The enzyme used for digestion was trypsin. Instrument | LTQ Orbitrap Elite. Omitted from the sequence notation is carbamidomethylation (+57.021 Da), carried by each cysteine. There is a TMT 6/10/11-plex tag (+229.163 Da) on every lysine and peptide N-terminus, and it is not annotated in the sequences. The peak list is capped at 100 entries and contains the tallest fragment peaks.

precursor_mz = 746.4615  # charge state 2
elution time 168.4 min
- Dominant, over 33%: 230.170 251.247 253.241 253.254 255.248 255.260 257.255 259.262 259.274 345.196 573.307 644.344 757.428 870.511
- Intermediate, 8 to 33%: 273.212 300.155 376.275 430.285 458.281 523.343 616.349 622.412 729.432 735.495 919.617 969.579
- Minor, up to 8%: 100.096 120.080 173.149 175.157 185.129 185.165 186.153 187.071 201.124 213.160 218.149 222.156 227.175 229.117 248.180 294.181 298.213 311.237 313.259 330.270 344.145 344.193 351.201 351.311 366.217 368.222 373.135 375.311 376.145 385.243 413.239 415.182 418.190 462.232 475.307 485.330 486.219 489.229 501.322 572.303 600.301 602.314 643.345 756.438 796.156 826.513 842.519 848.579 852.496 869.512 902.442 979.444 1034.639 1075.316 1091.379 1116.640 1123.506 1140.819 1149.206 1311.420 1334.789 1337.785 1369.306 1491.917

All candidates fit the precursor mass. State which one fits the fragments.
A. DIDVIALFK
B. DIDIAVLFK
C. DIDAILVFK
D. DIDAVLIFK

DIDAILVFK, option C. Matched b and y fragment ions: 9 for A, 11 for B, 15 for C and 11 for D.

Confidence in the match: 99%
Ions assigned: 120.080 immonium F, 230.170 intact tag, 298.213 int AIL, 300.155 int IDA, 345.196 b1, 376.275 y1, 413.239 int IDAI, 430.285 a2, 458.281 b2, 523.343 y2, 573.307 b3, 616.349 a4, 622.412 y3, 644.344 b4, 729.432 a5, 735.495 y4, 757.428 b5, 842.519 a6, 848.579 y5, 852.496 b6-18, 870.511 b6, 919.617 y6, 969.579 b7, 1034.639 y7, 1116.640 b8, 1491.917 parent